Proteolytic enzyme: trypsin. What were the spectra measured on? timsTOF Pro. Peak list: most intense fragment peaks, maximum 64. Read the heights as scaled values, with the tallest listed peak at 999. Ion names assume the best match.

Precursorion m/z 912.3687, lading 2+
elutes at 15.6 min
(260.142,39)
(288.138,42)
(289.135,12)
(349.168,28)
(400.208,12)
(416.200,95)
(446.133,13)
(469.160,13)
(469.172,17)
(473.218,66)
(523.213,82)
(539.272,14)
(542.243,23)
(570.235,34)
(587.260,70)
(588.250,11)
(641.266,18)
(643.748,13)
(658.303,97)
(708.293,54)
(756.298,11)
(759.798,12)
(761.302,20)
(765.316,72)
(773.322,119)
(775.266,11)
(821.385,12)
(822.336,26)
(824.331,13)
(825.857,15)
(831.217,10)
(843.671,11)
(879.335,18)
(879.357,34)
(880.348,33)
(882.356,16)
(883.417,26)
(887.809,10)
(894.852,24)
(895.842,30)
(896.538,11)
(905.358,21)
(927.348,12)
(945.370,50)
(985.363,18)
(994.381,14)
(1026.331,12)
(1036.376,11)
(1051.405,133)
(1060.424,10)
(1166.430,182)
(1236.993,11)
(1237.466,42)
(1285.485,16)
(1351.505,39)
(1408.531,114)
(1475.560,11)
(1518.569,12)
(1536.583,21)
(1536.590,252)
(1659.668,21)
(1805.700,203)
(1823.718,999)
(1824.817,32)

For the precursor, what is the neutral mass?
1822.723 Da; that is (m/z − 1.00728) times 2.

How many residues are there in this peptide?
Number of residues: 17.

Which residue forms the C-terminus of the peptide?
Arginine (R)

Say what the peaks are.
mz,ion
349.168,y(2)
523.213,y(3)
708.293,y(5)
765.316,y(6)
822.336,y(7)
879.357,y(8)
994.381,y(9)
1051.405,y(10)
1166.430,y(11)
1237.466,y(12)
1351.505,y(13)
1408.531,y(14)
1536.590,y(15)
288.138,b(2)
416.200,b(3)
473.218,b(4)
587.260,b(5)
658.303,b(6)
773.322,b(7)
945.370,b(9)
1475.560,b(15)
1518.569,y(15)-H2O
759.798,y(15)-H2O++
570.235,b(5)-NH3
641.266,b(6)-NH3
756.298,b(7)-NH3
985.363,b(10)-NH3
260.142,a(2)
1823.718,parent

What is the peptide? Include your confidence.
{"C(+71.04)LQGNADGDGGGGQC(+71.04)C(+71.04)R": "very strong, 99%"}

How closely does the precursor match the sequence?
The expected m/z is 912.3645, making the error +4.6 ppm.

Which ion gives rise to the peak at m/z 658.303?
m/z 658.303: b(6), the first 6 residues (CLQGNA), charge 1+.

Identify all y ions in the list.
y2, y3, y5, y6, y7, y8, y9, y10, y11, y12, y13, y14 and y15.